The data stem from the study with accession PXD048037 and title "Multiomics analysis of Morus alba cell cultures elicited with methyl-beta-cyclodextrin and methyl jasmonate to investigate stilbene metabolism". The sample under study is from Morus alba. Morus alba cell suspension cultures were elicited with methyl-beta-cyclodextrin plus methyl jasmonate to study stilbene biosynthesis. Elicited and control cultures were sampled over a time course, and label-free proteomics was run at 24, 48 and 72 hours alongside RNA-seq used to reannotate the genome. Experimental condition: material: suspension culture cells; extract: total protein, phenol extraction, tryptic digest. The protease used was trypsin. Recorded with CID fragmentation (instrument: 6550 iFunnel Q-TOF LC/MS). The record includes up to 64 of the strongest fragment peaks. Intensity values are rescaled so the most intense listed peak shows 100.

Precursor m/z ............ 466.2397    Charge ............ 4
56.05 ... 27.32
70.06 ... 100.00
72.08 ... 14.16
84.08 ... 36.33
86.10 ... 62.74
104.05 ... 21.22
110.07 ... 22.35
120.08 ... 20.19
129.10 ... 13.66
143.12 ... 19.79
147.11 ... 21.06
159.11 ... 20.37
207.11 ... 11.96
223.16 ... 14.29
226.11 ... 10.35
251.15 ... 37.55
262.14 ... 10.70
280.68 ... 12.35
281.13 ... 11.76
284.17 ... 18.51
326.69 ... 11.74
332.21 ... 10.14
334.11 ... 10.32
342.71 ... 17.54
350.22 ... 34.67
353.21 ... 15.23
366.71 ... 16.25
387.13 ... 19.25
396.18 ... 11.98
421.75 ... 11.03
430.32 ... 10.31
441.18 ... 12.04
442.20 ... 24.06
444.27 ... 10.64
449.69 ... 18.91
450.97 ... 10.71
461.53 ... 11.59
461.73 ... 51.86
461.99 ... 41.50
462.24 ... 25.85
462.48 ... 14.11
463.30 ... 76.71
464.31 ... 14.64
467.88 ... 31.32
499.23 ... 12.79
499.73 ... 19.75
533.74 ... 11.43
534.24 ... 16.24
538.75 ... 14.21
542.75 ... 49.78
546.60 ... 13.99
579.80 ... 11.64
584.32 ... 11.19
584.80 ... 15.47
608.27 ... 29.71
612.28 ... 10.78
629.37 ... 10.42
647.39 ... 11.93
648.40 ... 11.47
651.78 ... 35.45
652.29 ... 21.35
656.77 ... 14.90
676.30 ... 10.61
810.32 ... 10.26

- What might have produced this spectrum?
  #1 HLVLPSMSVQEHAGNDK: 90%

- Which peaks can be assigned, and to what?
  y1 = 147.11 | y2 = 262.14 | y9++ = 499.23 | y10++ = 542.75 | y11++ = 608.27 | y12++ = 651.78 | b2 = 251.15 | b3 = 350.22 | b4 = 463.30 | b5++ = 280.68 | b6 = 647.39 | y1-H2O = 129.10 | y10-NH3++ = 534.24 | b3-H2O = 332.21 | b6-H2O = 629.37 | a2 = 223.16 | parent-H2O++++ = 461.73 | immonium P = 70.06 | immonium V = 72.08 | immonium K-NH3 = 84.08 | immonium L/I = 86.10 | immonium M = 104.05 | immonium H = 110.07

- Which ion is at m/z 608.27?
  The signal at m/z 608.27 corresponds to y11++, namely the last 11 residues (MSVQEHAGNDK), charge 2+.

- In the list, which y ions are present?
  y1, y2, y9, y10, y11 and y12.